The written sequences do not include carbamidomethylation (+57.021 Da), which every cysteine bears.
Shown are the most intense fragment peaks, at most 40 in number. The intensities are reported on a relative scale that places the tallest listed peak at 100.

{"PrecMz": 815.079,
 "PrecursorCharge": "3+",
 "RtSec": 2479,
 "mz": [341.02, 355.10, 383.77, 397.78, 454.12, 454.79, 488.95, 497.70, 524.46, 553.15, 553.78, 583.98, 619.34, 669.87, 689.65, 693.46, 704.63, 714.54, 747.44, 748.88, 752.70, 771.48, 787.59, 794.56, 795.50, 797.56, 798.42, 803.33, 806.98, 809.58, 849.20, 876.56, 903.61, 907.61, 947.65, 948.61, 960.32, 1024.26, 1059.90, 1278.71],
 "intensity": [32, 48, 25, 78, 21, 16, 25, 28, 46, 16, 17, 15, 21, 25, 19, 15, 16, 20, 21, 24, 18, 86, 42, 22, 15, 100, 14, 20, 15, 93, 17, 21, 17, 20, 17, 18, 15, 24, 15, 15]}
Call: RMGHAGAIISATGDSAAEKAEIMR
Assignment confidence: secure, 99%
Mods: none
Intensity explained: 28%
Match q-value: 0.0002
Precursor neutral mass: 2442.215 Da
Peak annotations: 397.78 [b8^2+], 341.02 [b7^2+], 748.88 [b16^2+], 794.56 [b8], 876.56 [y7], 619.34 [y5], 747.44 [y6], 907.61 [b9], 948.61 [b20^2+], 849.20 [b18^2+], 947.65 [y8], 704.63 [b15-H2O^2+], 583.98 [b12^2+]

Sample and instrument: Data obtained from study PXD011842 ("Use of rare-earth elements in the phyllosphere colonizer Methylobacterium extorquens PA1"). Sample organism: Methylorubrum extorquens PA1. Digestion enzyme: trypsin. Instrument used: Orbitrap Fusion. Fragmentation used: HCD. Fragment tolerance: 0.5 m/z.